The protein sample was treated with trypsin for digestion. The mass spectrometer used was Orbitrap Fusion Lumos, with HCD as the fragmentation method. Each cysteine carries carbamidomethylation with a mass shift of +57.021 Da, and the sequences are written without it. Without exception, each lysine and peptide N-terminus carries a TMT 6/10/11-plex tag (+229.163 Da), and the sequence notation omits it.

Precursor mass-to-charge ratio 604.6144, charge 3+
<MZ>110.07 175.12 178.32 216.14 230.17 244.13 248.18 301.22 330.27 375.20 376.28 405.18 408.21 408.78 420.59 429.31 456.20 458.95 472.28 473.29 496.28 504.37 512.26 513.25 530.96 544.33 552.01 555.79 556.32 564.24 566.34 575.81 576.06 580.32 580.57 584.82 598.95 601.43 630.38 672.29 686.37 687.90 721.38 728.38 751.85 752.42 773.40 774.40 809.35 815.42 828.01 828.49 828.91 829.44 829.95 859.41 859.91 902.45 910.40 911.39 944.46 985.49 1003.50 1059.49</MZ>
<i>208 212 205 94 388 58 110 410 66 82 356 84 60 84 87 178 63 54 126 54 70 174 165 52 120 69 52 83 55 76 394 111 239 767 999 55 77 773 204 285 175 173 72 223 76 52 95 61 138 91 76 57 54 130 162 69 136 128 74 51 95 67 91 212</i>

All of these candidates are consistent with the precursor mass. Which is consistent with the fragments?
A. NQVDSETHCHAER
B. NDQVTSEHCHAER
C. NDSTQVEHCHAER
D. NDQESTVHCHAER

Answer: A
The matched b and y ions number 12 for A, 8 for B, 7 for C and 7 for D.

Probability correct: 99%
What each peak is:
- H immonium, 110.07
- y1, 175.12
- whole tag, 230.17
- y3, 375.20
- y6++, 405.18
- b2, 472.28
- y4, 512.26
- precursor-NH3+++, 598.95
- y5, 672.29
- b4, 686.37
- b5, 773.40
- y6, 809.35
- b6, 902.45
- y7, 910.40
- b7-H2O, 985.49
- b7, 1003.50